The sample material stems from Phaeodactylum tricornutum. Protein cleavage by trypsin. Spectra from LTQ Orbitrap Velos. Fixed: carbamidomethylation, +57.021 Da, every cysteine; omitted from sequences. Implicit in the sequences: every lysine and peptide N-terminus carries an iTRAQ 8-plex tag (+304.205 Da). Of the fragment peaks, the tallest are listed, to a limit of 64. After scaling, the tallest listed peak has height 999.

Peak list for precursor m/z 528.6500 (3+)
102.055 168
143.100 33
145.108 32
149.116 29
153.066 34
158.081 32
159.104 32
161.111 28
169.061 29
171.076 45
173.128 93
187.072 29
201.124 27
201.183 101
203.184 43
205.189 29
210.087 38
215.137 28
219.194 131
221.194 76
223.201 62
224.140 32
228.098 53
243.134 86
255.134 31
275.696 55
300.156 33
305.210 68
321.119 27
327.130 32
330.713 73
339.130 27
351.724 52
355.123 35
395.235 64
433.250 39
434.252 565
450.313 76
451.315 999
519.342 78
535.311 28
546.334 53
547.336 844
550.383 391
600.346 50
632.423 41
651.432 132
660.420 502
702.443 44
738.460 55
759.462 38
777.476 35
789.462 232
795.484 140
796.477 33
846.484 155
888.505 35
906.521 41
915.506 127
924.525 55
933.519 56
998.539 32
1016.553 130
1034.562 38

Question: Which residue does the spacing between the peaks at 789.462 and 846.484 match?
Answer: Gap of 57.022 observed, consistent with residue mass 57.021 for glycine (G).

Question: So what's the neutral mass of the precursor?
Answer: (m/z − 1.00728) × 3 = 1582.928 Da.

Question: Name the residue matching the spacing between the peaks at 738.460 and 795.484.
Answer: Spacing 57.024 -> glycine (G), residue mass 57.021.

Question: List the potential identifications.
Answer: Q[Deamidated]ILEGSTVK [0.99]

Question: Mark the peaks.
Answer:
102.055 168 imm(E)
143.100 33 unassigned
145.108 32 unassigned
149.116 29 unassigned
153.066 34 unassigned
158.081 32 unassigned
159.104 32 unassigned
161.111 28 unassigned
169.061 29 EG-H2O internal
171.076 45 unassigned
173.128 93 TV-CO internal
187.072 29 EG internal
201.124 27 TV internal
201.183 101 unassigned
203.184 43 unassigned
205.189 29 unassigned
210.087 38 unassigned
215.137 28 LE-CO internal
219.194 131 unassigned
221.194 76 unassigned
223.201 62 unassigned
224.140 32 unassigned
228.098 53 unassigned
243.134 86 LE internal
255.134 31 unassigned
275.696 55 y2++
300.156 33 LEG internal
305.210 68 tag ion
321.119 27 unassigned
327.130 32 unassigned
330.713 73 unassigned
339.130 27 unassigned
351.724 52 unassigned
355.123 35 unassigned
395.235 64 unassigned
433.250 39 unassigned
434.252 565 b1
450.313 76 unassigned
451.315 999 y1
519.342 78 a2
535.311 28 unassigned
546.334 53 unassigned
547.336 844 b2
550.383 391 y2
600.346 50 unassigned
632.423 41 a3
651.432 132 y3
660.420 502 b3
702.443 44 unassigned
738.460 55 y4
759.462 38 unassigned
777.476 35 y5-H2O
789.462 232 b4
795.484 140 y5
796.477 33 unassigned
846.484 155 b5
888.505 35 unassigned
906.521 41 y6-H2O
915.506 127 b6-H2O
924.525 55 y6
933.519 56 b6
998.539 32 unassigned
1016.553 130 b7-H2O
1034.562 38 b7